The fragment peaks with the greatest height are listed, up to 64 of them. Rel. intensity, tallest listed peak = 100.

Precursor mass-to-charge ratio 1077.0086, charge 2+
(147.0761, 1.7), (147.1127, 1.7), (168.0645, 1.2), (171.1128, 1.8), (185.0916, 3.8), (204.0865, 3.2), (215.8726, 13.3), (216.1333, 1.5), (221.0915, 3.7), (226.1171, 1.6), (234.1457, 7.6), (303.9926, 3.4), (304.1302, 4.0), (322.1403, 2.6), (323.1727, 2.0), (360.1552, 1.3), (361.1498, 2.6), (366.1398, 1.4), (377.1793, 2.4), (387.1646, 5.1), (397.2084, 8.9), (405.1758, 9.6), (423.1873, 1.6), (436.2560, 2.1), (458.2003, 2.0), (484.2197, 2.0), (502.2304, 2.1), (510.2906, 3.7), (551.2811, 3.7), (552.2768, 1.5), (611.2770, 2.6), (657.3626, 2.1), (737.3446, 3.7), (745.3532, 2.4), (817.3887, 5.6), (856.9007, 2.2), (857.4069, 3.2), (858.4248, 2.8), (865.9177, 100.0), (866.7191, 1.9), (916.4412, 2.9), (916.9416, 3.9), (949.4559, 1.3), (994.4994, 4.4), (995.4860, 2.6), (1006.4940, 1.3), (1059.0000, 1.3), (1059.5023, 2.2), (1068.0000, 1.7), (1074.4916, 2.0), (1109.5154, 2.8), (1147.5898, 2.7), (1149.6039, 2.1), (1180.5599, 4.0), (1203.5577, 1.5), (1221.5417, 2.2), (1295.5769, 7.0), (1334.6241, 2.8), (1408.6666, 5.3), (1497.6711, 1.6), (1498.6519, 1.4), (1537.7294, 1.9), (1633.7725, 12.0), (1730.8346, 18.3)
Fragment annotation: y_1 = 147.1127, y_2 = 234.1457, y_3 = 397.2084, y_4 = 510.2906, y_5 = 657.3626, y_8 = 994.4994, y_9 = 1109.5154, y_10 = 1180.5599, y_11 = 1295.5769, y_12 = 1408.6666, y_14 = 1633.7725, y_14++ = 817.3887, y_15 = 1730.8346, y_15++ = 865.9177, y_16++ = 916.4412, y_18++ = 995.4860, b_2 = 221.0915, b_3 = 322.1403, b_4 = 423.1873, b_7 = 745.3532, b_8 = 858.4248, y_2-H2O = 216.1333, y_15-H2O++ = 856.9007, y_15-NH3++ = 857.4069, b_3-H2O = 304.1302, b_4-H2O = 405.1758, b_5-H2O = 502.2304, precursor-H2O++ = 1068.0000, PQ internal = 226.1171, PPQ internal = 323.1727, PPQL internal = 436.2560, PPQLD internal = 551.2811, y_16++ M+1 = 916.9416
Peptide: YGTTPPQLDADSSYFLYSK (prob. 99%)
Modifications: none; Molecular formula: C99H141N21O33; Mass error: +1.2 ppm; Share of listed intensity explained: 75%; Bond coverage: 15 of 18; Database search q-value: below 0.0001; Source protein: Ig-like domain-containing protein (A0A3Q1M3L6); Protein positions: 299-317; Species: Bos taurus; Observed mass: 2152.003 Da; Residues whose order the peaks leave open: P6-Q7, S12-Y14

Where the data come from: The sample derives from Bos taurus. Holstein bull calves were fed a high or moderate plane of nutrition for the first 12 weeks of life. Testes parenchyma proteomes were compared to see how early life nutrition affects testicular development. Experimental condition: material: testes parenchyma. Digestion protease: trypsin. MS/MS on Q Exactive, fragmentation by HCD.